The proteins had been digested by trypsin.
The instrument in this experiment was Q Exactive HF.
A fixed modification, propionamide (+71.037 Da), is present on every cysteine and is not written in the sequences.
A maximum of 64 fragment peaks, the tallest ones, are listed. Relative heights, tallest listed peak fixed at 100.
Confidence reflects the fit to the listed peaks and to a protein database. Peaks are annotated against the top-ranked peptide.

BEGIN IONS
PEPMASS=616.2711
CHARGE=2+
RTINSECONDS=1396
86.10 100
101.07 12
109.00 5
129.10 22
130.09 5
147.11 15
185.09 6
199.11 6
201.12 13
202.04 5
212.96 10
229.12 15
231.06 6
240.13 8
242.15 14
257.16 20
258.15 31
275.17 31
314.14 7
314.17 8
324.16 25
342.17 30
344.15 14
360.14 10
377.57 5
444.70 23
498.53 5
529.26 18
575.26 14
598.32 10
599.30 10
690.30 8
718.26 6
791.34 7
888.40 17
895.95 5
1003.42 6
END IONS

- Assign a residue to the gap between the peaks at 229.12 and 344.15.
  The gap equals 115.03 and corresponds to aspartate (D), which has a residue mass of 115.03.

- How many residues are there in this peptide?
  It contains 11 residues.

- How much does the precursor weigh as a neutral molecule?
  Evaluating 2 × (m/z − 1.00728) gives 1230.528 Da.

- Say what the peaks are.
  86.10 -> immonium L/I, 199.11 -> int PT, 201.12 -> a(2), 229.12 -> b(2), 231.06 -> int DD, 314.14 -> int DPT, 344.15 -> b(3), 360.14 -> y(3), 444.70 -> y(8)^2, 529.26 -> int PTDSK, 575.26 -> y(5), 690.30 -> y(6), 791.34 -> y(7), 888.40 -> y(8), 1003.42 -> y(9)

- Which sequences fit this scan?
  IDDPTDSKPED - 0.99

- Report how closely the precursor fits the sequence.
  Compared with the calculated m/z (616.2699), the error amounts to +2.0 ppm.

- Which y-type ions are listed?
  y3, y5, y6, y7, y8 and y9.

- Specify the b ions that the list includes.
  b2 and b3.